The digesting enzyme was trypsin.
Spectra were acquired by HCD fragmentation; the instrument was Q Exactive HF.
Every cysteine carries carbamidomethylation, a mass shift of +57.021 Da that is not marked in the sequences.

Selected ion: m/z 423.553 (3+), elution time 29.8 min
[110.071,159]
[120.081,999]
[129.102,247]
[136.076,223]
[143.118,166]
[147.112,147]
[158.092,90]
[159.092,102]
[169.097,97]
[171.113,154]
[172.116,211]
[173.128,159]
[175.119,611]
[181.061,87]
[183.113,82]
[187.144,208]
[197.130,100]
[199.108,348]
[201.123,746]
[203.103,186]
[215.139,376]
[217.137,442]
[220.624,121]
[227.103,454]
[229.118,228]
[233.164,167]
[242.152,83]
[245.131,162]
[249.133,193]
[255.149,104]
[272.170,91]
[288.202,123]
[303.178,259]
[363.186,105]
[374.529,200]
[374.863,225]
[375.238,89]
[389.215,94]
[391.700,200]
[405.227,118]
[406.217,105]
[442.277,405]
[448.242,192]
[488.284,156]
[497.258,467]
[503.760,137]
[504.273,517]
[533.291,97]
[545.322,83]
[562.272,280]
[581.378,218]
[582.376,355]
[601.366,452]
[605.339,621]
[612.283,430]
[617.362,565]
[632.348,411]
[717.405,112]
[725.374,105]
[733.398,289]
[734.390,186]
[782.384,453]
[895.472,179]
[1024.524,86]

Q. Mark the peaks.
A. 175.119 = y1+ +R, 303.178 = y2+ +Q, 220.624 = y3++ +H, 497.258 = y4+ +G, 249.133 = y4++, 612.283 = y5+ +D, 725.374 = y6+ +L, 363.186 = y6++, 782.384 = y7+ +G, 391.700 = y7++, 895.472 = y8+ +L, 448.242 = y8++, 1024.524 = y9+ +E, 374.529 = y10+++ +P, 245.131 = b2+ +FP, 158.092 = y1-NH3+, 503.760 = y9-H2O++, 217.137 = a2+, 110.071 = immonium H, 120.081 = immonium F, 374.863 = y10+++ 13C

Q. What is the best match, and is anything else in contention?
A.
1) FPELGLDGHQR 0.99